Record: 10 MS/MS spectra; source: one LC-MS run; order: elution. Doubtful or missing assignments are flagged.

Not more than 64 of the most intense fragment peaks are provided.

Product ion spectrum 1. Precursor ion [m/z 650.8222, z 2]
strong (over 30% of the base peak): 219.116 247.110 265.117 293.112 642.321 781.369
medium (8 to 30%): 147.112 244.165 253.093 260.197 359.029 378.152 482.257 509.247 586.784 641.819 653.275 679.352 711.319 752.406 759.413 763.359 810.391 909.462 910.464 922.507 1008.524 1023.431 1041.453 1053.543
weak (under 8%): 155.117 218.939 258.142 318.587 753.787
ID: EYVKPSDAELK with a sodium ion in place of a proton (+21.982 Da) (unlocalised)
Assignment confidence: probable, 90%
Alternatives: n/a
Assigned peaks: 781.369 = y7, 293.112 = b2, 265.117 = a2, 642.321 = precursor-18^2+ isotope, 641.819 = precursor-18^2+, 147.112 = y1, 910.464 = y8 isotope, 260.197 = y2, 909.462 = y8, 1008.524 = y9, 1041.453 = b9, 763.359 = y7-18, 1023.431 = b9-18, 482.257 = y4

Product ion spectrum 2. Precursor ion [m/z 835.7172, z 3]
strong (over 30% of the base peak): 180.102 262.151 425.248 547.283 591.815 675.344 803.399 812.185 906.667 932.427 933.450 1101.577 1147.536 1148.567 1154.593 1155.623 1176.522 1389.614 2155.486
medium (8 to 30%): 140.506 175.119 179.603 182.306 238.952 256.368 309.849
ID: LAQANFEVSM[+15.9949]SYSQEQQDAVSR as its M+1 isotope
Assignment confidence: probable, 90%
Alternatives: n/a
Assigned peaks: 262.151 = y2, 1147.536 = y10, 675.344 = y6, 547.283 = y5, 803.399 = y7, 175.119 = y1

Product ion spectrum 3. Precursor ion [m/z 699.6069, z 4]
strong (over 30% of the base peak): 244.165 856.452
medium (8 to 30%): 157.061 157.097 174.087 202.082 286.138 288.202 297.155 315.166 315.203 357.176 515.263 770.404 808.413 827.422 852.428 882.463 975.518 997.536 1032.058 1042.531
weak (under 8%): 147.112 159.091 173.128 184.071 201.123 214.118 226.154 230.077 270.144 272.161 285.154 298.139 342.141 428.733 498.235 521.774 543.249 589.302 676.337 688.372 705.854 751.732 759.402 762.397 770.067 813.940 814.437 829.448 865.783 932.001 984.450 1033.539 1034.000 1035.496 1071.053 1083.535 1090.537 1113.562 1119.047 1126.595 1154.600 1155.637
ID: NSLGN[+0.9840]GGMLSVHEVLIRDDDSAVVAPK as its M+1 isotope
Assignment confidence: probable, 85%
Alternatives: n/a
Assigned peaks: 244.165 = y2, 174.087 = a2, 202.082 = b2, 975.518 = y18^2+, 770.404 = y22^3+ isotope, 882.463 = y16^2+, 286.138 = LGN[+0.9840] internal, 315.166 = b3, 315.203 = y3, 808.413 = y23^3+, 1032.058 = y19^2+, 297.155 = b3-18, 770.067 = y22^3+, 226.154 = y2-18, 688.372 = y19^3+, 184.071 = b2-18, 932.001 = y17^2+, 147.112 = y1, 814.437 = y15^2+ isotope, 1154.600 = y22^2+, 230.077 = GN[+0.9840]G internal, 813.940 = y15^2+, 298.139 = b3-17

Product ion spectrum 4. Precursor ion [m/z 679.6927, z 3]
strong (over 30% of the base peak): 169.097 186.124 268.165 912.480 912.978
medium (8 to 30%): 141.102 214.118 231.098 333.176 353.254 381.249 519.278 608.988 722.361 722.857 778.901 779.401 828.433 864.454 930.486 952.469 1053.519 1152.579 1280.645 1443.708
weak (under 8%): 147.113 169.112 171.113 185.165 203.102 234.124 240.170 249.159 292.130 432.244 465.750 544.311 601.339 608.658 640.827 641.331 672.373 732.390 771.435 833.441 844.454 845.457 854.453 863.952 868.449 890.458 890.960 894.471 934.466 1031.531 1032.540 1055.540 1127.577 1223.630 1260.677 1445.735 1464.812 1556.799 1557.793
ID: unidentified

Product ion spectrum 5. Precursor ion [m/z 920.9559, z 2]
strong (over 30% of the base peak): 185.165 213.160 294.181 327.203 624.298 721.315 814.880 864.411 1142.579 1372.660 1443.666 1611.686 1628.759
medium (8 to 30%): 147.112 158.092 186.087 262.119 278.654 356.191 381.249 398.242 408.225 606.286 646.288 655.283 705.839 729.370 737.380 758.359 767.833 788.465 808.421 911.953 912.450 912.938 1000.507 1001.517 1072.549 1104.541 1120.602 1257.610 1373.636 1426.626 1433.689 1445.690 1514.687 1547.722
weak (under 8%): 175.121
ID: IVNAADDAAGLAISENFK, carrying a sodium ion in place of a proton (+21.982 Da) at an undetermined site
Assignment confidence: probable, 90%
Alternatives: n/a
Assigned peaks: 814.880 = y16^2+, 185.165 = a2, 327.203 = b3, 1372.660 = y13, 1443.666 = y14, 294.181 = y2, 624.298 = y5, 213.160 = b2, 864.411 = y17^2+, 721.315 = b7, 1628.759 = y16, 408.225 = y3, 912.450 = precursor-17^2+, 1547.722 = b16, 1514.687 = y15, 1433.689 = b15, 1104.541 = b12, 911.953 = precursor-18^2+, 808.421 = y7, 606.286 = y5-18, 147.112 = y1, 1426.626 = y14-17, 1120.602 = y11, 1257.610 = y12, 186.087 = NA internal, 356.191 = VNAA internal, 737.380 = y6, 398.242 = b4, 158.092 = NA-28 internal, 262.119 = NF internal

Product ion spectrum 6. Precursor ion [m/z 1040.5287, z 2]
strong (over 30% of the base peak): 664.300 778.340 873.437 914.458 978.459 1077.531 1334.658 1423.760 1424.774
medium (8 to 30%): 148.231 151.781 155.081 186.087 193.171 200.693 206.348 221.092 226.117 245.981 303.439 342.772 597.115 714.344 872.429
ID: GYLPGASVGSIVSINPSGM[+15.9949]EK as its M+1 isotope
Assignment confidence: probable, 90%
Alternatives: n/a
Assigned peaks: 1334.658 = y13, 664.300 = y6, 873.437 = y18^2+, 1077.531 = y10, 778.340 = y7, 978.459 = y9, 914.458 = y9-64, 226.117 = PGA internal, 221.092 = b2, 714.344 = y7-64, 155.081 = PG internal

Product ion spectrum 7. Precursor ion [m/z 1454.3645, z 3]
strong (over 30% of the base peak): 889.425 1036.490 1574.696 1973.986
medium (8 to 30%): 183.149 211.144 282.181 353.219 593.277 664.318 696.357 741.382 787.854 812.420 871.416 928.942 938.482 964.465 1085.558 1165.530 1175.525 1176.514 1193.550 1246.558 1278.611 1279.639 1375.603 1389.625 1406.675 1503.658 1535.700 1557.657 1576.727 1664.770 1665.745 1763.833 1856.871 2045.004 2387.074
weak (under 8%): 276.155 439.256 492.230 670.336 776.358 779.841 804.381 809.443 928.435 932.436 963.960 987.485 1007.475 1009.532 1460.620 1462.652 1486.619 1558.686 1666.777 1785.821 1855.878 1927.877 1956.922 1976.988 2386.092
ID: NPQQQAHQNEAEQAPLAASTEAAPIVEEQLEFPQATTDEK as its M+2 isotope
Assignment confidence: secure, 99%
Alternatives: n/a
Assigned peaks: 889.425 = y8, 1574.696 = b14, 1973.986 = y17, 1036.490 = y9, 1503.658 = b13, 1165.530 = y10, 593.277 = y5, 1406.675 = y12, 1278.611 = y11, 664.318 = y6, 1175.525 = b10, 696.357 = PIVEEQ internal, 1664.770 = y14, 282.181 = APL internal, 211.144 = PL internal, 353.219 = APLA internal, 1193.550 = b23^2+, 1763.833 = y15, 1246.558 = b11, 787.854 = b14^2+, 1375.603 = b12, 964.465 = b18^2+ isotope, 183.149 = PL-28 internal, 1389.625 = y12-17, 1535.700 = y13, 2045.004 = y18, 928.942 = b17^2+ isotope, 1557.657 = b14-17, 1856.871 = b17 isotope, 871.416 = y8-18, 2386.092 = b23, 932.436 = b8, 804.381 = b7, 987.485 = y17^2+, 963.960 = b18^2+, 1956.922 = y17-17, 439.256 = PIVE internal, 1007.475 = b19^2+, 276.155 = y2, 1855.878 = b17, 1486.619 = b13-17, 492.230 = y4, 928.435 = b17^2+

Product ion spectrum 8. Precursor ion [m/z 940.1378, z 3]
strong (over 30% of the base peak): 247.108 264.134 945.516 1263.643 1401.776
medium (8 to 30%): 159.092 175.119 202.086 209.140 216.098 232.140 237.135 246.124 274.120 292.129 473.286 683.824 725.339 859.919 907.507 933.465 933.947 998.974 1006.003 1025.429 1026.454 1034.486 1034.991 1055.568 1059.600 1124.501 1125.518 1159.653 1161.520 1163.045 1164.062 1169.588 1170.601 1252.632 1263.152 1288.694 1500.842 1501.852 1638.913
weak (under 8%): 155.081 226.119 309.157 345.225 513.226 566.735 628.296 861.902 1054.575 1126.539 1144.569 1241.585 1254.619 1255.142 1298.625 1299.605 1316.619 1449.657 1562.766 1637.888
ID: QYPGATSVDMEHVIETIPFLDQAVR as its M+2 isotope
Assignment confidence: probable, 90%
Alternatives: n/a
Assigned peaks: 945.516 = y8, 264.134 = a2, 1263.643 = y23^2+ isotope, 1401.776 = y12, 473.286 = y4, 1263.152 = y23^2+, 1288.694 = y11, 1159.653 = y10, 292.129 = b2, 1164.062 = b21-17^2+, 1501.852 = y13 isotope, 274.120 = b2-18, 1500.842 = y13, 933.465 = precursor-18^3+, 175.119 = y1, 226.119 = PGA internal, 1637.888 = y14, 1254.619 = y23-17^2+, 345.225 = y3

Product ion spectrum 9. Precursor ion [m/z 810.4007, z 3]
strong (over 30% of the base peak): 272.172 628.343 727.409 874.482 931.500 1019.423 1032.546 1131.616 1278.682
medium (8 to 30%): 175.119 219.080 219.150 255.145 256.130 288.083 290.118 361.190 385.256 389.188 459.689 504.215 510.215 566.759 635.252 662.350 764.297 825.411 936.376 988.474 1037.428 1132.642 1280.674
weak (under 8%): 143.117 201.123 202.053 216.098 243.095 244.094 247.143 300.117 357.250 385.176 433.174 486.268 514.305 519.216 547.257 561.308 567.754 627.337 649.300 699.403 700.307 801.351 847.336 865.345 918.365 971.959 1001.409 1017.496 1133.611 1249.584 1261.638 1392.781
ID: AM[+15.9949]AVDMETATIFVTGFVNEIPR as its M+1 isotope
Assignment confidence: secure, 99%
Alternatives: n/a
Assigned peaks: 931.500 = y8, 1032.546 = y9, 272.172 = y2, 1278.682 = y11, 628.343 = y5, 1131.616 = y10, 1019.423 = b10-18, 727.409 = y6, 874.482 = y7, 219.080 = b2, 290.118 = b3, 385.256 = y3, 219.150 = FV-28 internal, 175.119 = y1, 764.297 = b7, 1037.428 = b10, 389.188 = b4, 255.145 = y2-17, 504.215 = b5, 361.190 = a4, 635.252 = b6, 936.376 = b9, 847.336 = b8-18, 244.094 = NE internal, 865.345 = b8, 247.143 = FV internal, 918.365 = b9-18, 433.174 = M[+15.9949]AVD internal, 201.123 = VT internal, 216.098 = NE-28 internal, 801.351 = b8-64

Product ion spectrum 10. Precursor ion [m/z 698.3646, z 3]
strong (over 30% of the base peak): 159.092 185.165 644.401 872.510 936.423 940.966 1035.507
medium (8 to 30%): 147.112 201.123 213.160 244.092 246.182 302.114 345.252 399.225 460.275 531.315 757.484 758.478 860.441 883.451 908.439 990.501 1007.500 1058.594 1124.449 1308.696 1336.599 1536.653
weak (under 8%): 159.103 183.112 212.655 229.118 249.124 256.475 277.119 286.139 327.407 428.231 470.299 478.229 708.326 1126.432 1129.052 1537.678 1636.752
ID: LVDQETVEVWDILADVVK, carrying a sodium ion in place of a proton (+21.982 Da) at an undetermined site
Assignment confidence: probable, 90%
Alternatives: n/a
Assigned peaks: 185.165 = a2, 936.423 = b8, 159.092 = immonium W, 644.401 = y6, 872.510 = y8, 940.966 = y16^2+, 1035.507 = b9, 213.160 = b2, 757.484 = y7, 531.315 = y5, 1058.594 = y9, 1336.599 = b11, 990.501 = y17^2+, 147.112 = y1, 246.182 = y2, 883.451 = y15^2+, 345.252 = y3, 1308.696 = y11, 302.114 = WD internal, 908.439 = a8, 244.092 = DQ internal, 1007.500 = a9, 399.225 = LADV internal, 201.123 = TV internal, 460.275 = y4, 286.139 = ADV internal, 229.118 = DI internal, 183.112 = TV-18 internal

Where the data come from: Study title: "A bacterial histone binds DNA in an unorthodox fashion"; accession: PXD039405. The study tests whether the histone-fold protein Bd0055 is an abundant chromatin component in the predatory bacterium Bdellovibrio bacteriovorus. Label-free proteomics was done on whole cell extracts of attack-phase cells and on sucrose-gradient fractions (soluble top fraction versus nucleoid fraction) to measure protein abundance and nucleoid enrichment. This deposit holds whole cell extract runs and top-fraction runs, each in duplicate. Conditions of this sample: organism: Bdellovibrio bacteriovorus; material: cells; extract: whole cell extract; method: Q Exactive, HCD, 120 min gradient. Proteins were digested with trypsin. These are HCD spectra.